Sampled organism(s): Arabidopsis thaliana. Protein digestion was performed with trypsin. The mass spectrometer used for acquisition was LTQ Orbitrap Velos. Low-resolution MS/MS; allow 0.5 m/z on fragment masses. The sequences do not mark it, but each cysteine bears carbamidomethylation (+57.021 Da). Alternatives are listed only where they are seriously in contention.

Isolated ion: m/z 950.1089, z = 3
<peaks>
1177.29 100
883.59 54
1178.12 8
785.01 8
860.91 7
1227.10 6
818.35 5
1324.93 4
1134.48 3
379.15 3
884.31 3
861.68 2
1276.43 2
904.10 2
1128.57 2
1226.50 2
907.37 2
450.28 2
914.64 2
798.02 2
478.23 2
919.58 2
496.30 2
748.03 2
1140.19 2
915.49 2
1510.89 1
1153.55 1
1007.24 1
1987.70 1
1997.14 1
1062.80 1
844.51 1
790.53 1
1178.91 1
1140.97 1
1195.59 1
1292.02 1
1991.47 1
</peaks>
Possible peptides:
  EAPVVPNEEYPERPGEPDCPYYIK - probable, 90%
Precursor mass error: -0.5 ppm
Matched intensity: 74%
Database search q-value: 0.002
Order taken from the database: E1-A2, P6-Y10, P11-K24
Explained peaks: b4-18 at 379.15, b5 at 496.30, y19(3+) at 785.01, y14(2+) at 860.91, y22(3+) at 883.59, y19(2+) at 1177.29, y20(2+) at 1226.50, y21(2+) at 1276.43, y22(2+) at 1324.93